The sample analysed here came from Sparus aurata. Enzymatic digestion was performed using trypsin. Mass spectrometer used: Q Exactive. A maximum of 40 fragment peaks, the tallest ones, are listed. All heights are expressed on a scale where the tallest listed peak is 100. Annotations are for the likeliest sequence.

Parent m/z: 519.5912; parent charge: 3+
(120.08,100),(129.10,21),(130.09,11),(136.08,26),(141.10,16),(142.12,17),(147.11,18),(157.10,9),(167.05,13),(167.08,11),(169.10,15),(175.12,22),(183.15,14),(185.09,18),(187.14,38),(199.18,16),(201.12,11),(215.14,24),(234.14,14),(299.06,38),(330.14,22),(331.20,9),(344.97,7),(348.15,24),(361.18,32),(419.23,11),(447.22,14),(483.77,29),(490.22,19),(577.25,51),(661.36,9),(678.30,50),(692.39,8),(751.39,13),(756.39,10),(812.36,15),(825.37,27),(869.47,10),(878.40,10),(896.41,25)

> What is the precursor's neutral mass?
1555.752 Da, i.e. (m/z − 1.00728) × 3.

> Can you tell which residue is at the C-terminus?
R (arginine).

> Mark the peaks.
y1 +R = 175.12, y3 +GE = 361.18, y4 +E = 490.22, y5 +S = 577.25, y6 +T = 678.30, y7 +F = 825.37, y8 +A = 896.41, b2 +IT = 215.14, y8-H2O = 878.40, a2 = 187.14, internal PS-CO = 157.10, internal PS-H2O = 167.08, internal PS = 185.09, internal PSY-H2O = 330.14, internal PSY = 348.15, internal VAFT = 419.23, internal PSYV = 447.22, Imm-F = 120.08, Imm-Y = 136.08

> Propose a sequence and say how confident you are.
ITPSYVAFTSEGER, 0.99

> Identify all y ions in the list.
y1, y3, y4, y5, y6, y7 and y8.

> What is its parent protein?
Endoplasmic reticulum chaperone BIP (HSPA5, A0A671V0X6), residues 67 to 80.

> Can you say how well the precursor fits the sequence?
The calculated m/z comes out at 519.5912, for an error of 0.0 ppm.